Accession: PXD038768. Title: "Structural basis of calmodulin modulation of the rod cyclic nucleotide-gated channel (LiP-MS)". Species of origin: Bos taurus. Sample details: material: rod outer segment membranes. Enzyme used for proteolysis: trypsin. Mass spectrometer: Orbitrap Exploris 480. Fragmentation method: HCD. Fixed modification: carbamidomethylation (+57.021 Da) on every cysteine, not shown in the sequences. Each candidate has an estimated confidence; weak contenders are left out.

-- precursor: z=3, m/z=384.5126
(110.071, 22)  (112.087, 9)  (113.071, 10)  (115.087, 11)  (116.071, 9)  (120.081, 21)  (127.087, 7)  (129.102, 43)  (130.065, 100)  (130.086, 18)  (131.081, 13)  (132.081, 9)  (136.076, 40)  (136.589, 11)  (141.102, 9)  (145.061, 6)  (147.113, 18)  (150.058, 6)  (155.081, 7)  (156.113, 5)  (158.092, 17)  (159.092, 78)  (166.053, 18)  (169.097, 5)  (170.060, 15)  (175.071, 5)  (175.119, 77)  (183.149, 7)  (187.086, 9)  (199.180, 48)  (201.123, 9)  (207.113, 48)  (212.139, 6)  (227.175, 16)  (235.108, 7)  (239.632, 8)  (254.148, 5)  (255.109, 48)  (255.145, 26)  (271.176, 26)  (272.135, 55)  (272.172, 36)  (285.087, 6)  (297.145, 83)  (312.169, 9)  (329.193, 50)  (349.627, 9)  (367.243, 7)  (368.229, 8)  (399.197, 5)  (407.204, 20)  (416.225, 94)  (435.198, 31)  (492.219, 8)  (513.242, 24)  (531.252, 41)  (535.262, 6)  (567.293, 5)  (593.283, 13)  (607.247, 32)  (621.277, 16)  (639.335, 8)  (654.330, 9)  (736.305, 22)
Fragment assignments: 112.087 imm. R-NH3; 127.087 int(GP-CO); 136.076 imm. Y; 136.589 y2²⁺; 145.061 int(SG); 155.081 int(GP); 158.092 y1-NH3; 159.092 imm. W; 175.119 y1; 255.109 b2-NH3; 255.145 y2-NH3; 272.135 b2; 272.172 y2; 312.169 y3-NH3; 329.193 y3; 399.197 y4-NH3; 407.204 a3; 416.225 y4; 435.198 b3; 513.242 y5-H2O; 531.252 y5; 593.283 a4; 621.277 b4; 736.305 b5
Possible identities:
#1 DRYWDSGPR (confidence 99%)
Modified residues: none
Chemical formula: C50H70N16O16
Monoisotopic mass: 1150.5156 Da
Precursor mass error: +0.3 ppm
Share of listed intensity explained: 51%
Cleavages seen: 7 of 8
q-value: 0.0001
Source protein: Retinal-specific phospholipid-transporting ATPase ABCA4 (ABCA4, F1MWM0)
Precursor neutral mass: 1150.516 Da